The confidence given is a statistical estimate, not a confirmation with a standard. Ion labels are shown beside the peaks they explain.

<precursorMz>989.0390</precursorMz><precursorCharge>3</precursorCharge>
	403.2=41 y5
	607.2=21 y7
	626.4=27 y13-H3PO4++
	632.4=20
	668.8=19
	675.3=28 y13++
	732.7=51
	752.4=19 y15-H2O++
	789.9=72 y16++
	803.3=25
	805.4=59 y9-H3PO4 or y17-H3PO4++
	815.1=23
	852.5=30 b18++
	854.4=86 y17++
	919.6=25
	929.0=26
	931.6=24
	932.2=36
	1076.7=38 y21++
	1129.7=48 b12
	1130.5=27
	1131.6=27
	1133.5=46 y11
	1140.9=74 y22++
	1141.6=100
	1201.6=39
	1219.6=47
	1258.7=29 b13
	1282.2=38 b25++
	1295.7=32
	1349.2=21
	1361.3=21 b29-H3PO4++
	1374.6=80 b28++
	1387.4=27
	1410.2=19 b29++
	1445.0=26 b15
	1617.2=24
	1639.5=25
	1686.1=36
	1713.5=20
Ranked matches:
- LESGAAGVEDEAEEGGDSEDDS[Phospho]EGM[Oxidation]GGAAK, probability 85%
- LESGAAGVEDEAEEGGDS[Phospho]EDDSEGM[Oxidation]GGAAK, probability 5%
The doubt is over which residue is modified.
Molecular formula: C111H174N31O60PS | Precursor mass error: -0.8 ppm | Matched intensity: 54% | Bond coverage: 13 of 29 | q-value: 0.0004 | Neutral mass: 2964.095 Da | Order taken from the database: L1-V8, D10-A12, G16-D17, D20-E23, G24-M25, G26-A28

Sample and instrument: The sample: organism: Chlamydomonas reinhardtii; material: cells; genotype: wild type; medium: photoautotrophic, nitrogen-deficient, air with 5% CO2. Proteins were digested with trypsin. Spectra from LTQ Orbitrap. Expect fragment mass errors of up to 0.5 m/z.